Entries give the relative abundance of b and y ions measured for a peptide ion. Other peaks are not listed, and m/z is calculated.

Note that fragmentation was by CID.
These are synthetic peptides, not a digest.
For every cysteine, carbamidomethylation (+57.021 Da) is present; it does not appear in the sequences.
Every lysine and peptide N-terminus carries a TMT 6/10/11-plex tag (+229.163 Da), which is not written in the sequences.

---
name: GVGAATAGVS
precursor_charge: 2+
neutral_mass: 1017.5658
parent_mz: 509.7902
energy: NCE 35
mz_array: [443.28,686.40,757.44,814.46]
intensity_array: [33,22,22,100]
ion: ["b3","b6","b7","b8"]

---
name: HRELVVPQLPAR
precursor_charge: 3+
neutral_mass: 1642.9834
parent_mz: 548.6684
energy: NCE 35
mz_array: [175.12,246.16,262.17,292.68,326.69,341.21,343.21,367.23,383.23,390.74,432.77,440.27,456.29,482.30,496.82,523.33,530.83,561.34,584.35,594.86,639.39,651.40,652.37,681.40,699.92,735.44,765.46,780.47,864.53,879.54,963.59,992.63,1121.67,1188.71]
intensity_array: [16,1,5,1,25,55,14,7,18,3,77,8,27,73,8,40,73,7,21,40,10,53,10,100,16,63,4,15,14,5,19,4,3,1]
ion: ["y1","y2","b2^2+","y5^2+","b3^2+","y6^2+","y3","b1","b4^2+","y7^2+","b5^2+","y8^2+","y4","b6^2+","y9^2+","b2","b7^2+","y10^2+","y5","b8^2+","y11^2+","b9^2+","b3","y6","b10^2+","b11^2+","b4","y7","b5","y8","b6","y9","y10","b8"]

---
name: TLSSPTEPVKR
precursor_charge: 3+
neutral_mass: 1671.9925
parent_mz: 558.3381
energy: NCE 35
mz_array: [175.12,331.22,364.75,429.27,444.30,528.32,531.33,532.38,615.36,618.37,671.90,728.50,749.95,816.47,945.51,1055.64]
intensity_array: [3,5,100,2,4,8,5,2,10,12,8,6,25,4,24,2]
ion: ["y1","b1","y4^2+","y5^2+","b2","y7^2+","b3","y2","y9^2+","b4","y10^2+","y4","b10^2+","b6","b7","y7"]

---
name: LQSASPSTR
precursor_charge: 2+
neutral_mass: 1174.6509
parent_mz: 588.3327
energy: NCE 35
mz_array: [175.12,230.63,276.17,343.25,417.21,460.25,471.31,547.28,558.34,618.32,629.38,705.35,716.41,813.47,833.41,900.50,1001.55]
intensity_array: [19,64,6,46,33,21,43,29,74,18,24,38,100,3,69,18,29]
ion: ["y1","y4^2+","y2","b1","y8^2+","y4","b2","y5","b3","y6","b4","y7","b5","b6","y8","b7","b8"]

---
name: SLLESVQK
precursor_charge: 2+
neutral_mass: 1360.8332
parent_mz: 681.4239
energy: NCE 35
mz_array: [317.20,376.28,430.29,504.33,543.37,603.40,672.41,690.43,759.45,819.48,858.51,932.56,986.57,1045.65]
intensity_array: [15,23,46,33,33,26,100,41,26,41,18,31,18,15]
ion: ["b1","y1","b2","y2","b3","y3","b4","y4","b5","y5","b6","y6","b7","y7"]

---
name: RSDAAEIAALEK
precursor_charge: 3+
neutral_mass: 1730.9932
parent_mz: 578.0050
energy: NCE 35
mz_array: [294.67,309.70,330.19,365.71,376.28,430.23,486.77,505.32,522.29,537.32,557.81,588.33,614.35,618.40,678.87,689.44,760.48,859.45,873.56,972.53,1043.57,1114.61,1144.68]
intensity_array: [10,3,1,2,25,18,23,53,75,1,100,2,45,28,40,26,15,4,4,5,3,6,2]
ion: ["b3^2+","y3^2+","b4^2+","b5^2+","y1","b6^2+","b7^2+","y2","b8^2+","y8^2+","b9^2+","b3","b10^2+","y3","b11^2+","y4","y5","b6","y6","b7","b8","b9","y9"]

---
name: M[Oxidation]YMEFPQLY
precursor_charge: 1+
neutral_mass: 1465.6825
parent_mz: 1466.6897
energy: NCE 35
mz_array: [520.28,540.27,667.34,671.31,800.35,947.42,1044.47,1090.49,1172.53,1285.62]
intensity_array: [2,2,2,6,35,100,2,2,20,60]
ion: ["y4","b2","y5","b3","b4","b5","b6","y8","b7","b8"]

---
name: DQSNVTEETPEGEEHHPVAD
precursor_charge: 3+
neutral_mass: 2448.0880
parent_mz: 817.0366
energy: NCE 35
mz_array: [345.20,401.20,402.69,473.26,495.72,538.26,560.29,608.77,659.29,674.33,675.32,723.81,773.40,788.33,804.36,838.86,874.45,888.39,933.41,945.41,956.42,990.43,1003.49,1024.95,1052.96,1073.48,1119.47,1123.01,1132.53,1216.52,1233.58,1317.57,1446.61,1459.68]
intensity_array: [4,12,4,7,5,7,7,51,21,25,15,5,100,10,12,4,27,4,4,3,13,15,24,45,1,2,7,2,24,73,33,8,2,4]
ion: ["b1","y4","y7^2+","b2","y9^2+","y5","b3","y11^2+","y12^2+","b4","y6","y13^2+","b5","y14^2+","y7","y15^2+","b6","y16^2+","y8","y17^2+","b15^2+","y9","b7","b16^2+","y19^2+","b17^2+","y10","b18^2+","b8","y11","b9","y12","y13","b11"]

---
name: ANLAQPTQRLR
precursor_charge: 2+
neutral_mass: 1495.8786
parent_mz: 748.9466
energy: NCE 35
mz_array: [288.20,301.21,415.25,444.30,449.76,485.28,528.33,541.83,572.36,598.85,599.37,605.35,661.89,673.41,727.43,770.46,898.52,925.53,969.56,1053.59,1082.64,1196.69,1209.69,1322.77]
intensity_array: [2,6,14,1,1,1,17,2,2,4,24,12,24,4,100,14,5,5,7,4,2,2,5,14]
ion: ["y2","b1","b2","y3","y7^2+","y8^2+","b3","y9^2+","y4","y10^2+","b4","b9^2+","b10^2+","y5","b5","y6","y7","b7","y8","b8","y9","y10","b9","b10"]

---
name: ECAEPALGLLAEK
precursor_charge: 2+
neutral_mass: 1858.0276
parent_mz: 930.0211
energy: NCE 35
mz_array: [359.21,376.28,505.32,519.24,576.36,590.28,689.44,719.32,802.52,816.38,859.55,887.41,972.63,1000.50,1043.67,1057.52,1140.72,1170.60,1269.76,1283.69,1340.80,1354.72,1483.77,1500.83]
intensity_array: [10,18,14,17,23,22,18,91,7,5,39,18,17,21,4,12,100,16,11,16,8,10,15,11]
ion: ["b1","y1","y2","b2","y3","b3","y4","b4","y5","b5","y6","b6","y7","b7","y8","b8","y9","b9","y10","b10","y11","b11","b12","y12"]

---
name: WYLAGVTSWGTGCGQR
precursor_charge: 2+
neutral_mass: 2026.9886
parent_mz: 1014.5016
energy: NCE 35
mz_array: [360.20,416.25,504.72,520.23,577.25,579.31,604.78,633.29,678.30,692.40,725.35,735.32,763.43,806.88,820.46,919.52,921.40,1008.43,1020.57,1107.60,1109.48,1208.55,1265.57,1293.68,1336.61,1350.70,1449.69,1451.75,1508.77,1612.75,1668.80,1725.83,1853.88]
intensity_array: [2,37,4,3,9,65,4,2,5,69,2,31,56,3,56,64,30,1,10,14,80,21,100,6,82,7,43,9,3,44,4,1,10]
ion: ["y3","b1","y9^2+","y4","y5","b2","y11^2+","y12^2+","y6","b3","y14^2+","y7","b4","y15^2+","b5","b6","y8","y9","b7","b8","y10","y11","y12","b9","y13","b10","y14","b11","b12","y15","b13","b14","b15"]

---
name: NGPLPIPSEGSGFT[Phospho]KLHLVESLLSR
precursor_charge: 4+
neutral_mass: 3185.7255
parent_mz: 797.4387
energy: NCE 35
mz_array: [344.21,375.24,401.23,458.78,488.32,498.29,508.65,527.31,568.99,575.35,583.85,611.37,618.01,637.02,666.03,685.04,704.39,708.42,728.05,757.06,757.74,762.48,789.42,803.46,821.51,827.11,828.45,852.98,859.46,871.47,900.48,916.55,918.56,926.52,938.17,948.51,955.03,975.87,998.55,1004.88,1005.59,1011.03,1027.06,1053.61,1067.57,1091.58,1134.64,1136.10,1166.69,1183.62,1191.66,1240.16,1288.69,1350.21]
intensity_array: [1,1,4,1,2,2,4,8,2,6,9,56,1,3,4,10,12,6,6,45,100,14,6,9,59,6,6,3,10,5,1,11,3,2,2,1,5,2,4,2,2,3,11,7,8,2,59,24,2,50,3,2,2,1]
ion: ["b1","y3","b2","y8^2+","y4","b3","y11^3+","y9^2+","y12^3+","y5","y10^2+","b4","y13^3+","y14^3+","y15^3+","y16^3+","y6","b5","y17^3+","y18^3+","b17^3+","y11^2+","y19^3+","y7","b6","y20^3+","b19^3+","y12^2+","y21^3+","b20^3+","b21^3+","y8","b7","y13^2+","b22^3+","y24^3+","y14^2+","b23^3+","y15^2+","b24^3+","b8","b15^2+","y16^2+","y9","b16^2+","y17^2+","b9","b17^2+","y10","y19^2+","b10","y20^2+","y21^2+","b21^2+"]

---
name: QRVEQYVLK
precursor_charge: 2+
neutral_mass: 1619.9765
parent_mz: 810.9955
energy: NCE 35
mz_array: [358.23,371.72,376.28,435.75,489.36,504.80,514.33,517.29,554.33,566.82,588.43,613.40,623.36,632.38,742.44,751.49,870.50,879.55,1008.59,1033.56,1107.66,1132.63,1245.72,1263.76]
intensity_array: [12,2,91,7,73,3,27,10,2,16,30,17,13,28,100,31,19,82,21,21,39,49,81,31]
ion: ["b1","b4^2+","y1","b5^2+","y2","y6^2+","b2","b6^2+","y7^2+","b7^2+","y3","b3","b8^2+","y8^2+","b4","y4","b5","y5","y6","b6","y7","b7","b8","y8"]

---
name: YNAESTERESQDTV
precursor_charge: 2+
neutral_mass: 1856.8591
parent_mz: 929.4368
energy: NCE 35
mz_array: [393.23,507.28,578.31,590.79,655.31,698.83,707.36,762.86,794.39,820.37,834.40,870.90,895.44,1024.48,1064.49,1151.52,1180.58,1280.56,1351.60,1465.64]
intensity_array: [3,4,3,2,5,1,10,5,2,100,5,12,3,7,1,9,1,2,2,3]
ion: ["b1","b2","b3","b8^2+","b9^2+","b10^2+","b4","b11^2+","b5","b12^2+","y7","b13^2+","b6","b7","y9","y10","b8","y11","y12","y13"]